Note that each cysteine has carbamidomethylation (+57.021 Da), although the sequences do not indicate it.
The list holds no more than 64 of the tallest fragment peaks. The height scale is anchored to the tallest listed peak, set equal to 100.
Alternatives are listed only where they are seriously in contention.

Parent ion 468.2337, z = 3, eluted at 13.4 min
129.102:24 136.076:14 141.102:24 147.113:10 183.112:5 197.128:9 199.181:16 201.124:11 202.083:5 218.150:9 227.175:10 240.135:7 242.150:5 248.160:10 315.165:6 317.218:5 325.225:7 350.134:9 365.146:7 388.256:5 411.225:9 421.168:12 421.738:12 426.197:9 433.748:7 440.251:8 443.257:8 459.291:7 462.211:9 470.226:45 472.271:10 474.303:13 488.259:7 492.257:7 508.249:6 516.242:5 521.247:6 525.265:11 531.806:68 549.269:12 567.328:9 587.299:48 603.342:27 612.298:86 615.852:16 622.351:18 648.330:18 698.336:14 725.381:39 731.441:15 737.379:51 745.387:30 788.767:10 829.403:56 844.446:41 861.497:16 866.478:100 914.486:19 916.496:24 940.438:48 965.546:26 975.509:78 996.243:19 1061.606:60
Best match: EKGEYALSNYTK, confident, 99%
Modified residues: none
Chemical formula: C62H95N15O22
Calculated mass: 1401.6776 Da
Bonds covered: 7 of 11
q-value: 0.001
Order not fixed by the main ion series: E1-G3, E4-A6
Annotated peaks:
ion	m/z
y1+	147.11
y2+	248.16
y3+	411.23
y4+	525.27
y5+	612.30
y6+	725.38
b3+	315.17
y1-H2O+	129.10
b2-H2O+	240.14
b4-H2O+	426.20
immonium Y	136.08

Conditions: Derived from Polytomella sp. SAG 198.80. Experimental condition: strain: SAG 198.80; material: cells; medium: HBP medium with butyrate (1 gC/L); time: exponential growth phase. Peptides were generated by digestion with trypsin. Spectra from Q Exactive HF.